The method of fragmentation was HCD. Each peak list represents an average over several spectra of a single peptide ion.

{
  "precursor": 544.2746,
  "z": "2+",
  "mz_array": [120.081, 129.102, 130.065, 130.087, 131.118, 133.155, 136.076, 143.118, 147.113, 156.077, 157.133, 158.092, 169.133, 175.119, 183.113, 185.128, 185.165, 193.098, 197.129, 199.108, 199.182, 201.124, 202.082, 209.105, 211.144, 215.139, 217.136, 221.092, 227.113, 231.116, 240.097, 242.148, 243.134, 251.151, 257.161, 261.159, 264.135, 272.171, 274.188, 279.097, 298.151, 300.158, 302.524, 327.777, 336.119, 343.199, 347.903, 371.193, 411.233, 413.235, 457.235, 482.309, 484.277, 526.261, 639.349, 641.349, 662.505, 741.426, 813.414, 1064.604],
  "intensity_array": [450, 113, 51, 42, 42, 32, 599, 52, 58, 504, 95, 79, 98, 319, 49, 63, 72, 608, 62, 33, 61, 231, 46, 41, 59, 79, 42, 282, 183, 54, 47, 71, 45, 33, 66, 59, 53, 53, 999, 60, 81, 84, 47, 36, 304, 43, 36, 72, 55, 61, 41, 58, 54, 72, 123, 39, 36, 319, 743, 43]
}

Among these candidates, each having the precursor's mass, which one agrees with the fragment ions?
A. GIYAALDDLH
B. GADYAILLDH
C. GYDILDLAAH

Select C (GYDILDLAAH). Matched b and y ions stand at 1 for A, 1 for B and 8 for C.

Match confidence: 0.99
Fragment matches:
136.076	imm Y
156.077	y1
193.098	a2
209.105	y2-H2O
221.092	b2
227.113	y2
298.151	y3
300.158	int DLA
336.119	b3
371.193	int DLAA
411.233	y4
413.235	int LDLA
457.235	int DILD
526.261	y5
639.349	y6